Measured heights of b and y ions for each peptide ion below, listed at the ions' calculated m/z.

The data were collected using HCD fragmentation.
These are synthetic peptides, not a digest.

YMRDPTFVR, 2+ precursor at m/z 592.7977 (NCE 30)
175.119; 29 = y1
274.187; 2 = y2
295.111; 3 = b2
382.673; 1 = b6++
421.256; 1 = y3
445.746; 3 = y7++
451.212; 7 = b3
456.208; 3 = b7++
511.266; 3 = y8++
522.303; 1 = y4
566.239; 81 = b4
619.356; 100 = y5
663.292; 1 = b5
734.383; 10 = y6
764.340; 5 = b6
911.408; 14 = b7
1010.476; 12 = b8

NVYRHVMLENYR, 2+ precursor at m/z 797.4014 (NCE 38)
175.119; 70 = y1
214.119; 51 = b2
338.182; 19 = y2
377.182; 13 = b3
385.209; 34 = b6++
450.729; 28 = b7++
452.225; 57 = y3
507.271; 11 = b8++
531.263; 17 = y8++
533.283; 40 = b4
571.792; 19 = b9++
581.268; 15 = y4
609.314; 10 = y9++
628.814; 11 = b10++
670.342; 32 = b5
690.846; 15 = y10++
694.352; 25 = y5
740.380; 4 = y11++
769.410; 23 = b6
825.392; 84 = y6
900.451; 32 = b7
924.461; 67 = y7
1013.535; 14 = b8
1061.520; 100 = y8
1142.578; 30 = b9
1256.620; 21 = b10
1419.684; 7 = b11

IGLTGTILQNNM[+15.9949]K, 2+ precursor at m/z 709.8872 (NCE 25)
147.113; 5 = y1
171.113; 14 = b2
284.197; 22 = b3
294.148; 7 = y2
385.245; 26 = b4
408.191; 14 = y3
442.266; 9 = b5
489.258; 2 = y8++
517.769; 2 = y9++
522.234; 33 = y4
543.314; 16 = b6
568.292; 38 = y10++
624.834; 24 = y11++
650.293; 50 = y5
653.345; 15 = y12++
656.398; 21 = b7
763.377; 100 = y6
769.482; 11 = b8
876.461; 45 = y7
897.540; 8 = b9
977.508; 31 = y8
1011.583; 3 = b10
1034.530; 92 = y9
1125.626; 2 = b11
1135.578; 59 = y10
1248.662; 4 = y11
1272.662; 2 = b12
1305.683; 11 = y12

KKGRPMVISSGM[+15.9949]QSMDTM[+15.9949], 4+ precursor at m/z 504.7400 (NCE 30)
129.102; 75 = b2++
166.053; 83 = y1
257.197; 2 = b2
267.101; 9 = y2
382.128; 3 = y3
399.244; 5 = b7++
430.234; 6 = b12+++
455.786; 12 = b8++
472.920; 2 = b13+++
499.302; 16 = b9++
501.931; 10 = b14+++
542.818; 8 = b10++
571.329; 100 = b11++
583.953; 4 = b16+++
617.636; 4 = b17+++
644.847; 29 = b12++
708.876; 13 = b13++
752.392; 6 = b14++

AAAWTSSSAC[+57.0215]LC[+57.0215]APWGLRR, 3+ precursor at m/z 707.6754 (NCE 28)
143.081; 14 = b2
175.119; 2 = y1
214.119; 10 = b3
400.198; 5 = b4
428.251; 1 = y7++
501.246; 4 = b5
564.808; 1 = y9++
588.278; 1 = b6
644.824; 3 = y10++
680.342; 7 = y11++
723.858; 8 = y12++
767.374; 19 = y13++
810.890; 56 = y14++
861.414; 100 = y15++
954.454; 35 = y16++
989.972; 18 = y17++
1025.491; 1 = y18++

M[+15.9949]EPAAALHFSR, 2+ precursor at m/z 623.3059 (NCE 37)
175.119; 23 = y1
262.151; 9 = y2
277.085; 14 = b2
330.185; 2 = y5++
365.703; 2 = y6++
374.138; 5 = b3
401.222; 8 = y7++
409.219; 16 = y3
436.741; 7 = y8++
445.175; 2 = b4
485.267; 17 = y9++
546.278; 34 = y4
659.362; 22 = y5
730.399; 35 = y6
801.437; 45 = y7
872.474; 34 = y8
969.526; 100 = y9
1098.569; 2 = y10

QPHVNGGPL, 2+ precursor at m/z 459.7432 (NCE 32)
132.102; 1 = y1
226.119; 1 = b2
229.155; 100 = y2
286.176; 5 = y3
317.159; 2 = b6++
343.198; 1 = y4
345.670; 6 = b7++
363.178; 4 = b3
394.196; 1 = b8++
457.241; 1 = y5
462.246; 3 = b4
576.289; 2 = b5
633.310; 2 = b6
690.332; 59 = b7
693.368; 1 = y7
787.385; 1 = b8
790.421; 1 = y8

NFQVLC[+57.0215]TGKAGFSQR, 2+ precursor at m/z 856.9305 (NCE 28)
175.119; 12 = y1
262.119; 22 = b2
303.178; 4 = y2
390.177; 87 = b3
390.210; 14 = y3
489.246; 59 = b4
537.278; 4 = y4
556.269; 8 = y10++
560.284; 3 = b10++
594.299; 29 = y5
602.330; 18 = b5
662.346; 25 = y12++
665.337; 43 = y6
726.375; 56 = y13++
762.360; 7 = b6
793.432; 20 = y7
799.909; 29 = y14++
850.453; 49 = y8
951.501; 50 = y9
1111.531; 100 = y10
1119.562; 7 = b10
1323.684; 59 = y12
1451.742; 19 = y13
1538.742; 5 = b14

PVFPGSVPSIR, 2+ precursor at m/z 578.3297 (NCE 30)
175.119; 1 = y1
197.128; 59 = b2
344.197; 24 = b3
406.735; 28 = y8++
441.250; 1 = b4
472.288; 9 = y4
480.269; 32 = y9++
571.356; 2 = y5
585.303; 1 = b6
658.388; 3 = y6
715.410; 11 = y7
812.462; 100 = y8
959.531; 30 = y9
1058.599; 4 = y10